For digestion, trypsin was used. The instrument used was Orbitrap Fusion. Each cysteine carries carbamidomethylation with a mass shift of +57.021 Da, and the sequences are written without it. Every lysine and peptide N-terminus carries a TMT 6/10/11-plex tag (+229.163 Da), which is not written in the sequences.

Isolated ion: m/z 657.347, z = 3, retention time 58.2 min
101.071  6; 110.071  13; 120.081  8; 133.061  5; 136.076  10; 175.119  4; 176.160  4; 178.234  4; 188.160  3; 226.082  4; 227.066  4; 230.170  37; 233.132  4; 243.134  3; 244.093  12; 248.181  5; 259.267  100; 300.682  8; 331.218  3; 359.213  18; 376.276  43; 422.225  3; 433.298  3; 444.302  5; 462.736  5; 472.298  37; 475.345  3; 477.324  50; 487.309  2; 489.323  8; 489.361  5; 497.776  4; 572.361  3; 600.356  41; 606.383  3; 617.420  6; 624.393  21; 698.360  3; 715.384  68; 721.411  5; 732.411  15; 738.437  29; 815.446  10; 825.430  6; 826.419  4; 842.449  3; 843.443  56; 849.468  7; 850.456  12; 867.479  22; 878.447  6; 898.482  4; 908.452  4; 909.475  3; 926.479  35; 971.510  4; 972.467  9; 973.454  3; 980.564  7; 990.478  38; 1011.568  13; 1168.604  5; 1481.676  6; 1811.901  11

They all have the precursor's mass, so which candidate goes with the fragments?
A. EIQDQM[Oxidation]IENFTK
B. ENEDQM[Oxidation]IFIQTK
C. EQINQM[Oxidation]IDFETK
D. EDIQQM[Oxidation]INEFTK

A, sequence EIQDQM[Oxidation]IENFTK. Matched b and y ions stand at 12 for A, 3 for B, 5 for C and 9 for D.

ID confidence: very strong, 99%
Ions assigned: immonium Q (101.071), immonium F (120.081), tag ion (230.170), internal IE (243.134), internal QD (244.093), a1 (331.218), b1 (359.213), y1 (376.276), a2 (444.302), b2 (472.298), y2 (477.324), a3 (572.361), b3 (600.356), y3-H2O (606.383), y3 (624.393), b4-NH3 (698.360), b4 (715.384), y4-NH3 (721.411), y4 (738.437), a5 (815.446), b5-H2O (825.430), b5-NH3 (826.419), b5 (843.443), y5-H2O (849.468), y5-NH3 (850.456), y5 (867.479), b6-CH4SO (926.479), b6-H2O (972.467), b6-NH3 (973.454), y6 (980.564), b6 (990.478), b8-CH4SO (1168.604)